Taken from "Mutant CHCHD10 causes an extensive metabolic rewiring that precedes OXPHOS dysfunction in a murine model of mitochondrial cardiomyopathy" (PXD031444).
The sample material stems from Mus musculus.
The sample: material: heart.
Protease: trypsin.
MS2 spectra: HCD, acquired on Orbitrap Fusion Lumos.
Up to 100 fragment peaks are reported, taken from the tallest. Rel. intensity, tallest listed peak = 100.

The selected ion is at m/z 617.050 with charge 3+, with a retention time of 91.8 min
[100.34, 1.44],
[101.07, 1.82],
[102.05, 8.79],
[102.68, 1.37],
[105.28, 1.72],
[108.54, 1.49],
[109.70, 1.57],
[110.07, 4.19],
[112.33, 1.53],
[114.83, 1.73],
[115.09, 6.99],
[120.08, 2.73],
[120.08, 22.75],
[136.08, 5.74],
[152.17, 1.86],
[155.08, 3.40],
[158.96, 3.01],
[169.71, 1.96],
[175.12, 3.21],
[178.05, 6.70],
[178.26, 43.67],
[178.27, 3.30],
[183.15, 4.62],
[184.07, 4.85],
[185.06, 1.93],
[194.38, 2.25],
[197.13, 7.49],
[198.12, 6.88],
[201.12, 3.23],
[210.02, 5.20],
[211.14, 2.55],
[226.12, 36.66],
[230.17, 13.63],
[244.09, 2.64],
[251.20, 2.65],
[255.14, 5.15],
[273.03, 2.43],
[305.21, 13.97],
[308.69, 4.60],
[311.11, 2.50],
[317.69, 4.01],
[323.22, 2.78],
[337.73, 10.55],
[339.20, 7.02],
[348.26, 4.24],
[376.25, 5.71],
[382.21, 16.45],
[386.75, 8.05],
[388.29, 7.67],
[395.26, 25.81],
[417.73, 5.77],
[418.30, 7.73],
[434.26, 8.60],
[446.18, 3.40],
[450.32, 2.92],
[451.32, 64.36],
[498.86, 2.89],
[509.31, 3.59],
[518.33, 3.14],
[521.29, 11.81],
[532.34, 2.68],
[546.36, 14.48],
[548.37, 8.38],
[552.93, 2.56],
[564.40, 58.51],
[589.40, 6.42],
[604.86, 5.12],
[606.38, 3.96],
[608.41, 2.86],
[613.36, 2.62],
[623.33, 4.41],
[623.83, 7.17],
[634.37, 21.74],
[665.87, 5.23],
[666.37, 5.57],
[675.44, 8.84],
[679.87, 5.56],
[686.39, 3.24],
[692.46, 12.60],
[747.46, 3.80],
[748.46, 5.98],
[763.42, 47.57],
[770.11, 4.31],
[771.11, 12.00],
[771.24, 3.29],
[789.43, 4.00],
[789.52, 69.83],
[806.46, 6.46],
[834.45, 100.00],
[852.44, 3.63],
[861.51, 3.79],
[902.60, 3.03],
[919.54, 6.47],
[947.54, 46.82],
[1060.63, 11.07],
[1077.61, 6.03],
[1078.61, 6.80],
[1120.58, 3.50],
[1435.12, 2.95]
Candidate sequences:
1) (+304.21)-ESLEAILPQLK(+304.21), firm, 99%
PTMs: a TMTpro tag on the N-terminus and a TMTpro tag on K11
Monoisotopic mass: 1848.1217 Da
Intensity explained: 60%
Bonds covered: 10 of 10
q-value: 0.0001
Residues whose order the peaks leave open: none
Ion assignments:
imm Q: 101.07
imm E: 102.05
internal-LP-28: 183.15
internal-PQ-28: 198.12
internal-SL: 201.12
internal-LP: 211.14
internal-PQ: 226.12
tag ion: 305.21
internal-LPQ: 339.20
y4-17^2+: 386.75
y4^2+: 395.26
b1: 434.26
y1: 451.32
b2: 521.29
y2: 564.40
a3: 606.38
b3: 634.37
y3-17: 675.44
y3: 692.46
b4: 763.42
y4: 789.52
a5: 806.46
b5: 834.45
y5: 902.60
a6: 919.54
b6: 947.54
b7: 1060.63